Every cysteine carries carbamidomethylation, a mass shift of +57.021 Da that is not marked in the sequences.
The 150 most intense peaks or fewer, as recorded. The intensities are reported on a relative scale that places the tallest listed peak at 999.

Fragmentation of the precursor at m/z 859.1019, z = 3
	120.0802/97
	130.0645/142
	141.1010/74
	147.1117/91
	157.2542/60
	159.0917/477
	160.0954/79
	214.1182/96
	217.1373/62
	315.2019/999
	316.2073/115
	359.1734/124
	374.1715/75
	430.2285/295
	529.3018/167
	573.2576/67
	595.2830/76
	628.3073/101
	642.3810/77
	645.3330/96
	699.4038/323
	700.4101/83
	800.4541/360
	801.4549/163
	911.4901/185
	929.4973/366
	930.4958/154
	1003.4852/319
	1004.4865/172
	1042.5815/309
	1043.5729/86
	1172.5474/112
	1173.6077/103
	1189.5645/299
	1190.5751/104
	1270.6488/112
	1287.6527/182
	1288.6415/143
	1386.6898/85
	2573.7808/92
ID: VGVGFNAATGEWVNMLETGIVDPAK
Estimated confidence: high, 99%
PTMs: none; Error: +2.0 ppm; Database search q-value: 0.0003; Observed mass: 2574.284 Da; Residues the ladder does not order: V1-A7, A8-E11, P23-A24
Assignments:
- imm. F, 120.0802
- y(1), 147.1117
- imm. W, 159.0917
- imm. W iso1, 160.0954
- int VN, 214.1182
- y(3), 315.2019
- y(3) iso1, 316.2073
- int NML, 359.1734
- int MLE, 374.1715
- y(4), 430.2285
- y(5), 529.3018
- b(7)-NH3, 628.3073
- y(6), 642.3810
- b(7), 645.3330
- y(7), 699.4038
- y(7) iso1, 700.4101
- y(8), 800.4541
- y(8) iso1, 801.4549
- y(9)-H2O, 911.4901
- y(9), 929.4973
- y(9) iso1, 930.4958
- b(11), 1003.4852
- b(11) iso1, 1004.4865
- y(10), 1042.5815
- b(12)-NH3, 1172.5474
- y(11), 1173.6077
- b(12), 1189.5645
- b(12) iso1, 1190.5751
- y(12)-NH3, 1270.6488
- y(12), 1287.6527

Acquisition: The digestion used trypsin. MS/MS on Q Exactive HF, fragmentation by HCD.